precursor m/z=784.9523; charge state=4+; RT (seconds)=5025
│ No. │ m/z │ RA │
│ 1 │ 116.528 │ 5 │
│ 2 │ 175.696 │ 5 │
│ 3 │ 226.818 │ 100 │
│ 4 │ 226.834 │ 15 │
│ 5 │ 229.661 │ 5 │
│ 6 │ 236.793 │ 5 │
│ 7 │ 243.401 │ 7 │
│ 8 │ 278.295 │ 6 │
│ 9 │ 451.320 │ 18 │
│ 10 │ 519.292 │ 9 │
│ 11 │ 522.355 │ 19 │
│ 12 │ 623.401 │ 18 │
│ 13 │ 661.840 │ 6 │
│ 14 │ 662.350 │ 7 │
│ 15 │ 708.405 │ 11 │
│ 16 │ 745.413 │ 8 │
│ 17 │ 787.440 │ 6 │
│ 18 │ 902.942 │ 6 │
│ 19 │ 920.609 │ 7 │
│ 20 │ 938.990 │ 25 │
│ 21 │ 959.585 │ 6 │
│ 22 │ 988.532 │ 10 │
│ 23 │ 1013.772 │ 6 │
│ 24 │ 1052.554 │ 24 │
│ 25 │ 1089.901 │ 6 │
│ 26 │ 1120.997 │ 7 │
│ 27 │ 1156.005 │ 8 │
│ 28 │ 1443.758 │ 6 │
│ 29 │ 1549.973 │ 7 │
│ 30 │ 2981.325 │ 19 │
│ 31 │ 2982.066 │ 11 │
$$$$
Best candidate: [+304.2071]-FK[+304.2071]TSDLDTGSSEVQIALLTAK[+304.2071], 0.90
Elemental formula: C121[13C]21H237N27[15N]6O44
Calculated mass: 3135.7849 Da
Mass error: -1.5 ppm
Explained intensity: 35%
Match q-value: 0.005
Protein: Small ribosomal subunit protein uS15 (rpsO, Q6MMS3)
Location: 15-35
Measured neutral mass: 3135.780 Da
Order not shown by the fragments: F1-D7, T8-G9, S10-E12, A16-L18
Peaks accounted for: b12++ 938.990; b14++ 1052.554; y2 522.355; y3 623.401; y1 451.320; b7++ 708.405; b13++ 988.532; y6 920.609; b9++ 787.440

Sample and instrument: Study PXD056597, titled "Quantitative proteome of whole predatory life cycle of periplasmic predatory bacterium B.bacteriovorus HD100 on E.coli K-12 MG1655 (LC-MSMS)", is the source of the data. Species sampled: Bdellovibrio bacteriovorus HD100. The peptides result from digestion with trypsin. Acquisition instrument: Orbitrap Fusion Lumos.